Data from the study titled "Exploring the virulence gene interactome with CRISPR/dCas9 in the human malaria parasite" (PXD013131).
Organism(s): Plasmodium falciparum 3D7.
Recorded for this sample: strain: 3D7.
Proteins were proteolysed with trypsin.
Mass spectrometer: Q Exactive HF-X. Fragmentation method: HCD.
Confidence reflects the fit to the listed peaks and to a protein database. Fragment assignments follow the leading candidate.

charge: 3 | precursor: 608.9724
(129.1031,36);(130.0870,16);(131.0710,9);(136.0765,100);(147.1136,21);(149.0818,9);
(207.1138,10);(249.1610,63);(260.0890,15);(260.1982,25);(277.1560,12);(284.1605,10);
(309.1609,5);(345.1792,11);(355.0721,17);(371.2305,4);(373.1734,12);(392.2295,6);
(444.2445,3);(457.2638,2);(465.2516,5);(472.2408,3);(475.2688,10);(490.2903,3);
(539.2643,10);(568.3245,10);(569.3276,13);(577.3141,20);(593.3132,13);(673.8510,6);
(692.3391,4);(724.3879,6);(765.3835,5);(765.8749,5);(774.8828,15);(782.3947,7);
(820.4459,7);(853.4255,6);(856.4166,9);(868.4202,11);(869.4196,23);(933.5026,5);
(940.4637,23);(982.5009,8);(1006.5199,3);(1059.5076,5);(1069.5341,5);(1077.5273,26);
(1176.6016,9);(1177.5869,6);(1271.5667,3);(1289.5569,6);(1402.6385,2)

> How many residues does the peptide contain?
Peptide length = 16 residues.

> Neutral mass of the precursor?
1823.895 Da = 3 × (m/z − 1.00728).

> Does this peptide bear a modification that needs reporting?
No modification to report.

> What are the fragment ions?
147.11 (y1), 260.20 (y2), 490.29 (y4), 577.31 (y5), 724.39 (y6), 853.43 (y7), 940.46 (y8), 1077.53 (y9), 539.26 (y9²⁺), 1176.60 (y10), 673.85 (y12²⁺), 774.88 (y14²⁺), 856.42 (y15²⁺), 277.16 (b2), 129.10 (y1-H2O), 130.09 (y1-NH3), 371.23 (y3-H2O), 1059.51 (y9-H2O), 765.87 (y14-H2O²⁺), 249.16 (a2), 260.09 (internal SDG), 373.17 (internal SDGL), 136.08 (immonium Y)

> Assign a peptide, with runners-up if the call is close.
1) IYSDGLVHSEFSTELK	firm